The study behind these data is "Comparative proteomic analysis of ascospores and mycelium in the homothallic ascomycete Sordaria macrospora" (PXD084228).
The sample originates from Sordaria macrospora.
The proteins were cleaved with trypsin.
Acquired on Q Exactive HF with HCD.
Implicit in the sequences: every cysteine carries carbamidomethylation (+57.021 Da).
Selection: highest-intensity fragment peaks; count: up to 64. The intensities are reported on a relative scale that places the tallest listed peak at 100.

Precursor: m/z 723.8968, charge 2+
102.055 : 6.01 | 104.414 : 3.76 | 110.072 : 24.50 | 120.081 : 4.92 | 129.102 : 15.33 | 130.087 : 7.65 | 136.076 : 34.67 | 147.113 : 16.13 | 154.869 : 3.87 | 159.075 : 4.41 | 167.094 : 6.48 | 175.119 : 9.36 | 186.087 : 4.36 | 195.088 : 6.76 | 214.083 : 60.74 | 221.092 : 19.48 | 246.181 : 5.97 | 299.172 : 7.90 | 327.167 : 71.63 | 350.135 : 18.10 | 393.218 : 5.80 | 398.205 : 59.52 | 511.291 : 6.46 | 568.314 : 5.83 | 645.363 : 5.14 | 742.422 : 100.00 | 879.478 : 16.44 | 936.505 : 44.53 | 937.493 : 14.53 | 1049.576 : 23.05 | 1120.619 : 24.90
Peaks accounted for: 110.07 is H immonium; 159.08 is internal-TG; 167.09 is internal-GH-CO; 175.12 is y1; 186.09 is a3; 195.09 is internal-GH; 214.08 is b3; 299.17 is a4; 327.17 is b4; 398.21 is b5; 511.29 is b6; 568.31 is b7; 645.36 is y7; 742.42 is y8; 879.48 is y9; 936.51 is y10; 1049.58 is y11; 1120.62 is y12
Candidate sequences:
1) (fo)-GGAIALGHPLGATGAR: high, 90%
Modified residues: formylation on the N-terminus
Calculated monoisotopic mass: 1445.7739 Da
Matched intensity: 76%
Cleavages seen: 8 of 15
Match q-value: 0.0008
Residues the ladder does not order: G1-A3, L10-A15